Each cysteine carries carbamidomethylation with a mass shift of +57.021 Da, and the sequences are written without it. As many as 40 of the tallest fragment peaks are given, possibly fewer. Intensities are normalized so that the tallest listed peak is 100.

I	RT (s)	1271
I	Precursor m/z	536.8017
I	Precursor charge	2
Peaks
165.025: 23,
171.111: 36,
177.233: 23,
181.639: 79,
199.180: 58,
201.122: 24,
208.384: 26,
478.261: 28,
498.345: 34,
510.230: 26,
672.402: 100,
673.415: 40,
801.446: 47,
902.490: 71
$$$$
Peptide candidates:
1) VATESSPLIR	90%
Formula: C46H81N13O16 | Calculated mass: 1071.5924 Da | Matched intensity: 52% | Cleavages seen: 4 of 9 | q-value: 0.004 | Protein's organism: Saccharomyces cerevisiae | Observed mass: 1071.589 Da | Termini: one end was not made by the enzyme
What each peak is:
498.35	y4
672.40	y6
801.45	y7
902.49	y8
171.11	b2
478.26	y9-H2O(2+)

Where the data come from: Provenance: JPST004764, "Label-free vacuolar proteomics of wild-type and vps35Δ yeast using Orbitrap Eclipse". The sample was taken from Saccharomyces cerevisiae. Experimental condition: strain: BY4741; material: isolated vacuoles; genotype: vps35 deletion; time: stationary phase. Proteins were proteolysed with trypsin. Mass spectrometer: Orbitrap Eclipse. Fragmentation method: HCD.